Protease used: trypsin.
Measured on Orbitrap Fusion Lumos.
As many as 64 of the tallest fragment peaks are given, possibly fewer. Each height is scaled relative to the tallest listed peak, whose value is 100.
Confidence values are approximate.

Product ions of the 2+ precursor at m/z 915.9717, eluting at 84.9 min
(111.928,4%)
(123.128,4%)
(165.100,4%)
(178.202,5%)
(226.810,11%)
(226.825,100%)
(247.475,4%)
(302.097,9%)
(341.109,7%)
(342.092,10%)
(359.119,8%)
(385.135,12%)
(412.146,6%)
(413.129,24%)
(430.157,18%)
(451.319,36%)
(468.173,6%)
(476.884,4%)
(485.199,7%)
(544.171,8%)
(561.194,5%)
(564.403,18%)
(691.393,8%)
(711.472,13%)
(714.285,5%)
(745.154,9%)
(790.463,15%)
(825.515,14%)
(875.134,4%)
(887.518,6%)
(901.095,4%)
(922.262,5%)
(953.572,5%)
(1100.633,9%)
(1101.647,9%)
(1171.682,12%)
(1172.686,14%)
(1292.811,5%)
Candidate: QDDAMVAFQNFIK(tmtpro) (confidence 99%)
Mods: a TMTpro tag on K13
Elemental formula: C76[13C]7H128N18[15N]2O24S
Monoisotopic mass: 1829.9307 Da
Mass error: -1.0 ppm
Share of listed intensity explained: 48%
Backbone bonds with an ion: 10 of 12
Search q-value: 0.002
Measured neutral mass: 1829.929 Da
Residues the ladder does not order: Q1-D3
Peak annotations:
(111.928,4%) "?"
(123.128,4%) "?"
(165.100,4%) "?"
(178.202,5%) "?"
(226.810,11%) "?"
(226.825,100%) "?"
(247.475,4%) "?"
(302.097,9%) "DDA internal"
(341.109,7%) "b3-H2O"
(342.092,10%) "b3-NH3"
(359.119,8%) "b3"
(385.135,12%) "?"
(412.146,6%) "b4-H2O"
(413.129,24%) "b4-NH3"
(430.157,18%) "b4"
(451.319,36%) "y1"
(468.173,6%) "?"
(476.884,4%) "?"
(485.199,7%) "?"
(544.171,8%) "b5-NH3"
(561.194,5%) "b5"
(564.403,18%) "y2"
(691.393,8%) "?"
(711.472,13%) "y3"
(714.285,5%) "?"
(745.154,9%) "?"
(790.463,15%) "?"
(825.515,14%) "y4"
(875.134,4%) "?"
(887.518,6%) "?"
(901.095,4%) "?"
(922.262,5%) "?"
(953.572,5%) "y5"
(1100.633,9%) "y6"
(1101.647,9%) "?"
(1171.682,12%) "y7"
(1172.686,14%) "y7 13C"
(1292.811,5%) "?"